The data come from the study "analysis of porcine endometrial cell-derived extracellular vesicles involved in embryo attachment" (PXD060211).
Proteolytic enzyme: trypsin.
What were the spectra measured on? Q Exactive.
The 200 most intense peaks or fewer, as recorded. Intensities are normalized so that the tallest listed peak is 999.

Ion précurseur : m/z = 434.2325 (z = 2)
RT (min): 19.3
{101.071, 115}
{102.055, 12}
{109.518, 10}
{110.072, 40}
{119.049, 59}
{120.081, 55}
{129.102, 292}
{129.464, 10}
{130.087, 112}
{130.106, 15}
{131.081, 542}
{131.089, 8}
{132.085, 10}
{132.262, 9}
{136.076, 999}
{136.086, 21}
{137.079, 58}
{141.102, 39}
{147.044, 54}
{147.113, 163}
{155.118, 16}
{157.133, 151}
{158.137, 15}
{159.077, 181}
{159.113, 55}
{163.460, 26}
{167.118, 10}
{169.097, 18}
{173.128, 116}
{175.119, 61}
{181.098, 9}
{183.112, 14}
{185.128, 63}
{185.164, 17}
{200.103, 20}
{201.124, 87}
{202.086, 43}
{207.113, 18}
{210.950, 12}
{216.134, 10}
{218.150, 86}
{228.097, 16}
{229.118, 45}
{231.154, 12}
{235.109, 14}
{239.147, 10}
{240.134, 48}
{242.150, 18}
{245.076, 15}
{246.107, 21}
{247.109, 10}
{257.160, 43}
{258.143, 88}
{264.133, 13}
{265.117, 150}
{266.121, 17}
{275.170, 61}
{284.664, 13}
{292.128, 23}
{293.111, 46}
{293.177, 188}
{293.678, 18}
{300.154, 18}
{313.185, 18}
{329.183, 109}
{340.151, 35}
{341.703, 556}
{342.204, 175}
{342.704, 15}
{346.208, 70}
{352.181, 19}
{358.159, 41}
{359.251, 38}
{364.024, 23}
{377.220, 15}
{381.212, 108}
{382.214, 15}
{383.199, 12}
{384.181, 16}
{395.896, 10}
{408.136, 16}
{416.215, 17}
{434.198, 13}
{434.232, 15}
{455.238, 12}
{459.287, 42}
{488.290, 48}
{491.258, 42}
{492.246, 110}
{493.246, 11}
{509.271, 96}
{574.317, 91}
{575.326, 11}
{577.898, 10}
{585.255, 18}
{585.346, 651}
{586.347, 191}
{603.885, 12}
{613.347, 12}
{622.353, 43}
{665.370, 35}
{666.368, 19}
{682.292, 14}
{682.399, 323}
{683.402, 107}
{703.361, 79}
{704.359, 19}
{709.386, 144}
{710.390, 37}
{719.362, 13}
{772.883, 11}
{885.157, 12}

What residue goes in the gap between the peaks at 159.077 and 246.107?
The gap is 87.030, which matches serine (S), residue mass 87.032.

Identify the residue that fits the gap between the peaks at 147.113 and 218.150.
The step is 71.037; alanine (A) has residue mass 71.037 and matches it.

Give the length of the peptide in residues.
The peptide is 8 residues long.

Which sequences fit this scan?
SASIQYAK (high)

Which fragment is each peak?
136.076: imm Y, 131.081: a2, 129.102: y1-H2O, 159.077: b2, 147.113: y1, 709.386: y6, 101.071: imm Q, 130.087: y1-NH3, 492.246: y4-NH3, 329.183: internal SIQ, 381.212: y3, 509.271: y4, 201.124: y2-NH3, 218.150: y2, 137.079: imm Y M+1, 622.353: y5, 491.258: y4-H2O, 710.390: y6 M+1, 246.107: b3, 228.097: b3-H2O, 434.232: precursor++, 382.214: y3 M+1, 130.106: y1-H2O M+1, 493.246: y4-NH3 M+1, 132.085: a2 M+1, 131.089: y1-NH3 M+1

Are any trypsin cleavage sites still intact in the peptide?
Zero.

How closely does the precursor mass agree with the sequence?
Theoretical m/z 434.2322; mass error +0.8 ppm.